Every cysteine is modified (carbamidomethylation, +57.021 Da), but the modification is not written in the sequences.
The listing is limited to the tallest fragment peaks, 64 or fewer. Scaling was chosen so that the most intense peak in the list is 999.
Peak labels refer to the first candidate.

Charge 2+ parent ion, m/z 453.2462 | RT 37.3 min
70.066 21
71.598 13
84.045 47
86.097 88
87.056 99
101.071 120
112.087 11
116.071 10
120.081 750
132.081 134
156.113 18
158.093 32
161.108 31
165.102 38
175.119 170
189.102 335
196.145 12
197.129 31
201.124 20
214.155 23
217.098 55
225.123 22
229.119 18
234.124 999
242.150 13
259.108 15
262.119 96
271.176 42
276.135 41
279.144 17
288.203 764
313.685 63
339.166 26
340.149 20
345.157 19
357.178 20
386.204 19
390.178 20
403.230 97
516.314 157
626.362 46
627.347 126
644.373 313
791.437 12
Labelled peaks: 175.119 y1, 288.203 y2, 403.230 y3, 516.314 y4, 644.373 y5, 262.119 b2, 390.178 b3, 158.093 y1-NH3, 271.176 y2-NH3, 386.204 y3-NH3, 626.362 y5-H2O, 627.347 y5-NH3, 313.685 y5-H2O++, 234.124 a2, 201.124 int(LD-CO), 214.155 int(QL-CO), 229.119 int(LD), 242.150 int(QL), 357.178 int(QLD), 84.045 Imm-Q-NH3, 86.097 Imm-L/I, 87.056 Imm-N, 101.071 Imm-Q, 112.087 Imm-R-NH3, 120.081 Imm-F
Peptide call: FNQLDLR [medium, 70%]
Precursor neutral mass: 904.478 Da

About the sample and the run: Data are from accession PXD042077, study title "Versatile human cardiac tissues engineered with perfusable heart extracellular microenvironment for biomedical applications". The analysed material came from Sus scrofa domesticus. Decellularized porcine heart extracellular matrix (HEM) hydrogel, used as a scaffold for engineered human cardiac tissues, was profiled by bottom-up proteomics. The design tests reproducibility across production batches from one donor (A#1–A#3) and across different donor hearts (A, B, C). Experimental condition: material: decellularized heart extracellular matrix hydrogel. The sample was digested using trypsin. Precursors were fragmented using HCD; instrument: Q Exactive HF.